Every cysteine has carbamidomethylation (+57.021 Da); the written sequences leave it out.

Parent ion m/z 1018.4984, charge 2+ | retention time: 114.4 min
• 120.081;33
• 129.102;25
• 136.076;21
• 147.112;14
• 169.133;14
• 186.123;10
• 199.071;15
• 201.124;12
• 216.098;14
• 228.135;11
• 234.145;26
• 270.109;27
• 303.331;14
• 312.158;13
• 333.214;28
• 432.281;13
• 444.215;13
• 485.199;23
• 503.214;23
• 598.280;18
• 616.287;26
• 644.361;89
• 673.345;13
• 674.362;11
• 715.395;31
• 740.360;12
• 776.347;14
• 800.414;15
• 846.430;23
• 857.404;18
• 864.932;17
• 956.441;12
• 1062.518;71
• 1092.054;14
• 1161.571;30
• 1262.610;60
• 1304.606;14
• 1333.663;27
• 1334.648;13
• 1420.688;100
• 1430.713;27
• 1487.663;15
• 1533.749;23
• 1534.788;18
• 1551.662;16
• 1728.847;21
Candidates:
* DTASQISATVSEMAPDVVSK | 99%
PTMs: none
Chemical formula: C84H142N22O34S
Mass error: +2.1 ppm
Peak annotations:
m/z 147.112: y1
m/z 234.145: y2
m/z 333.214: y3
m/z 432.281: y4
m/z 644.361: y6
m/z 715.395: y7
m/z 846.430: y8
m/z 1062.518: y10
m/z 1161.571: y11
m/z 1262.610: y12
m/z 1333.663: y13
m/z 1420.688: y14
m/z 503.214: b5
m/z 616.287: b6
m/z 129.102: y1-H2O
m/z 199.071: b2-H2O
m/z 270.109: b3-H2O
m/z 485.199: b5-H2O
m/z 598.280: b6-H2O
m/z 857.404: b9-H2O
m/z 201.124: internal IS
m/z 216.098: internal SQ

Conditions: The enzyme used for digestion was trypsin. Precursor fragmentation: HCD.